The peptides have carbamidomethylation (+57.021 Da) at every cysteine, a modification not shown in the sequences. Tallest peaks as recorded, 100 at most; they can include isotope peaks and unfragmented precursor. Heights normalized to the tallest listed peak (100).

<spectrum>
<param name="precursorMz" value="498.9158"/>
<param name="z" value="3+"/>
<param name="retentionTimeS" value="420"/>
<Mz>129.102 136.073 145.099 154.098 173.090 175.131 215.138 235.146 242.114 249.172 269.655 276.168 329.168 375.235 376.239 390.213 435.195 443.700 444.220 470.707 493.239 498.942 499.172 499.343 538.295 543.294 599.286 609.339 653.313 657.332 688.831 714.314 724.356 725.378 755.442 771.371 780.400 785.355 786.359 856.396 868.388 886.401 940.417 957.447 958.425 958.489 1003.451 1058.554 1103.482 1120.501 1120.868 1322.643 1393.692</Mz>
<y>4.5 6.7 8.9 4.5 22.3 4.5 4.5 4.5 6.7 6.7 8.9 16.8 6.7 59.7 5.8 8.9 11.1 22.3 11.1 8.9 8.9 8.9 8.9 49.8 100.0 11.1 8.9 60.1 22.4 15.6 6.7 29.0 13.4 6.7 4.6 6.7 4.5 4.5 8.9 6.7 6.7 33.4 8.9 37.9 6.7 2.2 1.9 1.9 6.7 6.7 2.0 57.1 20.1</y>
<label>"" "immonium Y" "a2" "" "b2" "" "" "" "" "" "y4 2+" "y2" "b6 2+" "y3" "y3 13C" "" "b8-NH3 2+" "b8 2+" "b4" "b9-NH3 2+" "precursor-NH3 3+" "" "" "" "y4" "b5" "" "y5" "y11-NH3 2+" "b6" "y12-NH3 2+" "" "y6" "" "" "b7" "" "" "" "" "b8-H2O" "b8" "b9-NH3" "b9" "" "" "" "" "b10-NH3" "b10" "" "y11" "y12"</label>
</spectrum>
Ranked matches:
1) TADRVNNDAYVTR	99%
Modifications: none
Formula: C61H99N21O23
Calculated monoisotopic mass: 1493.7223 Da
Error: +2.2 ppm
Intensity explained: 75%
Observed mass: 1493.726 Da

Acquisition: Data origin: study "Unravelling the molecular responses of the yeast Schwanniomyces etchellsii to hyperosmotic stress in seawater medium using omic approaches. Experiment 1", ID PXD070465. Recorded for this sample: organism: Schwanniomyces etchellsii; strain: CECT 11406; material: yeast cells. Proteins were proteolysed with trypsin. The instrument in this experiment was TripleTOF 6600+.